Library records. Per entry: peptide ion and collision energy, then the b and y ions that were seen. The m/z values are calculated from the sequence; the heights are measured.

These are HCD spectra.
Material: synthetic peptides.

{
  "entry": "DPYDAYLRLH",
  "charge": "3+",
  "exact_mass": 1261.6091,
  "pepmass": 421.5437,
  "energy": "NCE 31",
  "productMz": [156.077,213.087,269.161,269.677,351.208,376.150,386.727,425.262,444.240,525.772,538.346,554.277,562.214,574.298,701.409,772.446,887.473,1050.537],
  "relInt": [69,20,13,10,46,13,62,41,100,54,89,6,4,8,56,64,51,7],
  "ion": ["y1","b2","y2","y4^2","y5^2","b3","y6^2","y3","y7^2","y8^2","y4","b9^2","b5","y9^2","y5","y6","y7","y8"]
}

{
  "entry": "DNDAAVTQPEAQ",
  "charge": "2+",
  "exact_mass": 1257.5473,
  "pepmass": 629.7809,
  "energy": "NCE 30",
  "productMz": [147.076,218.114,230.077,345.104,416.141,444.209,487.178,572.267,586.247,673.315,687.294,1041.448],
  "relInt": [91,47,9,17,14,100,26,6,9,5,4,3],
  "ion": ["y1","y2","b2","b3","b4","y4","b5","y5","b6","y6","b7","b10"]
}

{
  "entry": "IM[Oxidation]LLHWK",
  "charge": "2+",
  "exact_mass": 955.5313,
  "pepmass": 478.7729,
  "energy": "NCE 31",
  "productMz": [147.113,261.127,333.192,348.713,374.211,422.231,470.251,487.295,583.335,624.354,696.419,810.433,843.455],
  "relInt": [21,33,38,2,24,29,41,4,29,13,100,4,62],
  "ion": ["y1","b2","y2","y5^2","b3","y6^2","y3","b4","y4","b5","y5","b6","y6"]
}